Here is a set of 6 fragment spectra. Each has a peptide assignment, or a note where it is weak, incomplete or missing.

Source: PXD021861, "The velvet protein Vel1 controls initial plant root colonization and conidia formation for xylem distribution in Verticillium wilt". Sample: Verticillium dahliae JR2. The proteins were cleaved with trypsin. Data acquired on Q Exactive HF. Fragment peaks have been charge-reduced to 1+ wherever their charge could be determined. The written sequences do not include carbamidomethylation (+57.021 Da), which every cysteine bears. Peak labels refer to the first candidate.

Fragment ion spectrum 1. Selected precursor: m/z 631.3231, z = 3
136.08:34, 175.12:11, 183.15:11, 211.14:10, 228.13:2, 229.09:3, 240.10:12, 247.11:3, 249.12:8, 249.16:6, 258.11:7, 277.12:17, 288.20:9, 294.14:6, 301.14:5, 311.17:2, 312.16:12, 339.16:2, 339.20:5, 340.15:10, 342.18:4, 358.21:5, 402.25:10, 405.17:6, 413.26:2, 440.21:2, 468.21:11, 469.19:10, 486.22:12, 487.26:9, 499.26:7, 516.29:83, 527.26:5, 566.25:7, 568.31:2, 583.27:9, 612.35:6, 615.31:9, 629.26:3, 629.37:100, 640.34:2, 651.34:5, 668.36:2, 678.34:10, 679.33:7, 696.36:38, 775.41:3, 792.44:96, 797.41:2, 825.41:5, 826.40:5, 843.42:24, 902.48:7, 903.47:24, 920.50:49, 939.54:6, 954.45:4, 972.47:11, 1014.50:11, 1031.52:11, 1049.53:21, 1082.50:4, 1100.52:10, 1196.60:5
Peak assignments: none
Peptide: not identified
Precursor neutral mass: 1890.947 Da

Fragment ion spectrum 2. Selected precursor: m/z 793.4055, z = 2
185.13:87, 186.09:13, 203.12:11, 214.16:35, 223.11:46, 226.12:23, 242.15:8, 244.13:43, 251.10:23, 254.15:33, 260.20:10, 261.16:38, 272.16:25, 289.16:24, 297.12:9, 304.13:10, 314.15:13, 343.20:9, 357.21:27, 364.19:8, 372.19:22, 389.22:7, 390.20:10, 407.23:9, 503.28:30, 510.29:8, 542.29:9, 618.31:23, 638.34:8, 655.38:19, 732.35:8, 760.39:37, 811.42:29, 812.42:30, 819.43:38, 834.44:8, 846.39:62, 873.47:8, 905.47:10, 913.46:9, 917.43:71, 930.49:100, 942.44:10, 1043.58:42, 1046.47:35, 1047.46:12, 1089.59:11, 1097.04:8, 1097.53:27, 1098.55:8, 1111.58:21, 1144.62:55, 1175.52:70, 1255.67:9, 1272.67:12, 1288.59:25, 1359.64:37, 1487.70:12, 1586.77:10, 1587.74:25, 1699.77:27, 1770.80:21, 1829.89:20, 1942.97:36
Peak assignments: none
Peptide: unidentified
Precursor neutral mass: 1584.796 Da

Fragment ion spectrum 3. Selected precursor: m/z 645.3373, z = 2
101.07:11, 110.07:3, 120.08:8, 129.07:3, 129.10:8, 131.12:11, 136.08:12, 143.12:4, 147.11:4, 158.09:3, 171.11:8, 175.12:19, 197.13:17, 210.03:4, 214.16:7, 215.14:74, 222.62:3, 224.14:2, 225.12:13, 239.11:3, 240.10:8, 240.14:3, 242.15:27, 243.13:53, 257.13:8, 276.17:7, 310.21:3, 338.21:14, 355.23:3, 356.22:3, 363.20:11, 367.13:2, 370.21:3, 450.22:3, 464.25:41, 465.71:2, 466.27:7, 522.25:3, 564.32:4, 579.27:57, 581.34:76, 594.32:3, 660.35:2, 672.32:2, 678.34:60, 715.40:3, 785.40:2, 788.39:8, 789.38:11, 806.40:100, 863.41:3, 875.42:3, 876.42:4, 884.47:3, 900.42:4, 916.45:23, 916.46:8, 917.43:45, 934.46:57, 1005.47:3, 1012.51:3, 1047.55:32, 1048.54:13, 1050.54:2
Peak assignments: none
Peptide: not identified
Precursor neutral mass: 1288.660 Da

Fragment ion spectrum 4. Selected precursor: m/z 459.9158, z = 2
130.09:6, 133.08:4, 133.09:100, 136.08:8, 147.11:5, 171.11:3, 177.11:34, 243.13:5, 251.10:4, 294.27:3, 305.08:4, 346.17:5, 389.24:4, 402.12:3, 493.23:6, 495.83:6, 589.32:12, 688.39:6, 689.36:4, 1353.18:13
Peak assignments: none
Peptide: unidentified
Precursor neutral mass: 917.817 Da

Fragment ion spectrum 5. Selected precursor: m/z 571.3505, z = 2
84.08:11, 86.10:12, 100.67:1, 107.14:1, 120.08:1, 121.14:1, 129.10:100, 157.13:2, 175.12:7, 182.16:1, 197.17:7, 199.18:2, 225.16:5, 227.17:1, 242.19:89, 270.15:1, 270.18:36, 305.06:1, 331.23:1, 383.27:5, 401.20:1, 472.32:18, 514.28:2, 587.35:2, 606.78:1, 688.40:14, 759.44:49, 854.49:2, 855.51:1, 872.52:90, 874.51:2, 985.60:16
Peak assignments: none
Peptide: no reliable match
Precursor neutral mass: 1140.686 Da

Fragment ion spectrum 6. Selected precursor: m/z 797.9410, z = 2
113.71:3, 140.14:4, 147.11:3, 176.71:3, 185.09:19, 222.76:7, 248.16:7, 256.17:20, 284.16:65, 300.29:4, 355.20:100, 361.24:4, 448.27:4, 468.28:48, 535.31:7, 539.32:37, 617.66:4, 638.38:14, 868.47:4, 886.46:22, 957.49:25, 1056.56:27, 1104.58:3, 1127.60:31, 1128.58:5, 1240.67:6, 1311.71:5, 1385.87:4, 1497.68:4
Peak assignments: none
Peptide: unidentified
Precursor neutral mass: 1593.867 Da